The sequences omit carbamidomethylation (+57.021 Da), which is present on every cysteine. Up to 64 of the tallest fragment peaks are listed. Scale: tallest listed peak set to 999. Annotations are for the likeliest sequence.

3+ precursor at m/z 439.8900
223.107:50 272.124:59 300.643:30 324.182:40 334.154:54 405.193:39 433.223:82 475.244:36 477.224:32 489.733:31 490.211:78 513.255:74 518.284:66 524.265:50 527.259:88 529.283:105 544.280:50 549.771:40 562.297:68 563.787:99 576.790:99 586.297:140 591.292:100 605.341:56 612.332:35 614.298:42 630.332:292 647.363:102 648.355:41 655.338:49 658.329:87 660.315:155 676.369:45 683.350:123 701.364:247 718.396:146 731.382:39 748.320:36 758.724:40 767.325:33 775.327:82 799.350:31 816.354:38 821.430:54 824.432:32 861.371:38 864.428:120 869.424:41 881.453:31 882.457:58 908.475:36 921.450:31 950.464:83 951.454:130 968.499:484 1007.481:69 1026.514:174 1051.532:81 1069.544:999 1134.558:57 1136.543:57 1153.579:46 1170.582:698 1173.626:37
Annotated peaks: 647.363 = y5; 324.182 = y5²⁺; 718.396 = y6 +A; 881.453 = y7 +Y; 968.499 = y8 +S; 1069.544 = y9 +T; 1170.582 = y10 +T; 529.283 = y4-NH3; 630.332 = y5-NH3; 701.364 = y6-NH3; 864.428 = y7-NH3; 950.464 = y8-H2O; 951.454 = y8-NH3; 1051.532 = y9-H2O; 1153.579 = y10-NH3; 576.790 = y10-H2O²⁺
Call: FTTSYATTNRR (almost certain, 99%)
Calculated mass: 1316.6473 Da | Error: +0.7 ppm | Residues the ladder does not order: T7-R11

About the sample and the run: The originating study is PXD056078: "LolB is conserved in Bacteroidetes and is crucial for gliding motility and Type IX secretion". Taxonomy: Flavobacterium johnsoniae. Protein cleavage by trypsin. Data were collected on timsTOF Pro.